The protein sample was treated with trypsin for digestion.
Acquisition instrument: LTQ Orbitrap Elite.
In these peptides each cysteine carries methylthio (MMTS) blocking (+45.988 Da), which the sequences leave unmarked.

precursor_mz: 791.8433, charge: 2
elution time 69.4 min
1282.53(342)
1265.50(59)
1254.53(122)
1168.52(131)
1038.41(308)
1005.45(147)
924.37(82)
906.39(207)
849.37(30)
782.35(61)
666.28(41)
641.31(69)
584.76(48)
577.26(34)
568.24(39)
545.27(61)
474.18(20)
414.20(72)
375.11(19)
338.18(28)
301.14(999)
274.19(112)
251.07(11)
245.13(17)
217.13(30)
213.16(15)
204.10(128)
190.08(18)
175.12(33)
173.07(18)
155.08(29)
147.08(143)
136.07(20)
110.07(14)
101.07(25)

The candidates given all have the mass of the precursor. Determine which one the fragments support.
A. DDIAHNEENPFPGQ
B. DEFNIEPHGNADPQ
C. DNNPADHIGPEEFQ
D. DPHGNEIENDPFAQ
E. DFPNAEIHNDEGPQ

A fits best. Match counts for b and y ions: 9 for A, 1 for B, 0 for C, 1 for D and 2 for E.

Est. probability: 0.99
Labelled peaks:
  101.07 Q immonium
  110.07 H immonium
  204.10 y2
  545.27 y5
  568.24 b10^2
  584.76 y10^2
  666.28 b6
  924.37 b8
  1038.41 b9
  1168.52 y10
  1254.53 a11
  1265.50 b11-NH3
  1282.53 b11